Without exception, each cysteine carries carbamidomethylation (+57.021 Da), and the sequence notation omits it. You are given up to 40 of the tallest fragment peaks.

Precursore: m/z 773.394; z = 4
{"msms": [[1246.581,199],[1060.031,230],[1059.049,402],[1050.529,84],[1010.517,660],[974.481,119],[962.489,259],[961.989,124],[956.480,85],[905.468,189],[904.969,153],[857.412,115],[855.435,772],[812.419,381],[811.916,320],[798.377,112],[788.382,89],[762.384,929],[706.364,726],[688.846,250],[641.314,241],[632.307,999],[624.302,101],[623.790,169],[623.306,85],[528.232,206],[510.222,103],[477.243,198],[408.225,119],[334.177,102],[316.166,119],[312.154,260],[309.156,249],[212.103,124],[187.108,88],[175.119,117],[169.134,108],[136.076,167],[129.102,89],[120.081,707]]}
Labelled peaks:
175.119: y1
477.243: y5
798.377: y8
632.307: y12++
688.846: y13++
762.384: y14++
811.916: y15++
855.435: y16++
904.969: y17++
961.989: y18++
1010.517: y19++
1059.049: y20++
706.364: y20+++
187.108: b2
334.177: b3
974.481: b9
1246.581: y12-NH3
623.306: y12-H2O++
623.790: y12-NH3++
1050.529: y20-NH3++
316.166: b3-H2O
956.480: b9-H2O
212.103: int(PN)
309.156: int(PPN)
312.154: int(PVD)
408.225: int(PPNV)
528.232: int(PVDSE)
641.314: int(PVDSEL)
120.081: imm. F
812.419: y15++ iso1
905.468: y17++ iso1
962.489: y18++ iso1
Ranked matches:
- VSFPVDSELPPNVSVFIPPRDSFSGSGTR (confident, 99%)
Mods: none
Molecular formula: C139H212N36O44
Matched intensity: 90%
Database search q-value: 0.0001
Residues whose order the peaks leave open: V1-S2, P4-L9, P18-D21, S22-S24, G25-T28

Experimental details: Source species: Homo sapiens. The sample was digested using trypsin. Fragmentation technique: HCD.